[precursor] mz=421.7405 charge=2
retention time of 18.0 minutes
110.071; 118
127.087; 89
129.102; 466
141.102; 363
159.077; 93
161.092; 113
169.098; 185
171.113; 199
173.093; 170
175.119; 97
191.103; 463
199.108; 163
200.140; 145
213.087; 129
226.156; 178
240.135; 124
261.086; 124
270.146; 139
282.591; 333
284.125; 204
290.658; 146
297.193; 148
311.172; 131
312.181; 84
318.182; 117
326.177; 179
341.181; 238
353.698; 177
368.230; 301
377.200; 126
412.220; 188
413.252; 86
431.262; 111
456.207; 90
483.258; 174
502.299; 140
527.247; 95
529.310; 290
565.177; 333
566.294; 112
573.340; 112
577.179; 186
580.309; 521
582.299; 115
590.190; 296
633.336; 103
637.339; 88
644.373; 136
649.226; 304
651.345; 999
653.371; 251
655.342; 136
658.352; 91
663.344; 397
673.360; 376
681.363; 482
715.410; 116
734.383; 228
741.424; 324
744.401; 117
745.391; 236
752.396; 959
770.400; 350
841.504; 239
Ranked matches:
* TPAAAAAKAA [0.90]
Mods: none
Elemental formula: C36H63N11O12
Bond coverage: 7 of 9
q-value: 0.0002
Measured neutral mass: 841.466 Da
Order not shown by the fragments: A7-K8
Marked peaks: y2 at 161.092; y5 at 431.262; y6 at 502.299; y7 at 573.340; y8 at 644.373; y9 at 741.424; b2 at 199.108; b3 at 270.146; b4 at 341.181; b5 at 412.220; b6 at 483.258; a2 at 171.113

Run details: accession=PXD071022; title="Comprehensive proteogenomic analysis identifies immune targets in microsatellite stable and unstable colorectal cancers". The sample is from Homo sapiens. Sample details: material: primary tumor tissue (colon); clinical group: colorectal adenocarcinoma; extract: HLA class I peptides (W6/32 immunoprecipitation). Digestion enzyme: none used. The peptides were measured on Orbitrap Ascend.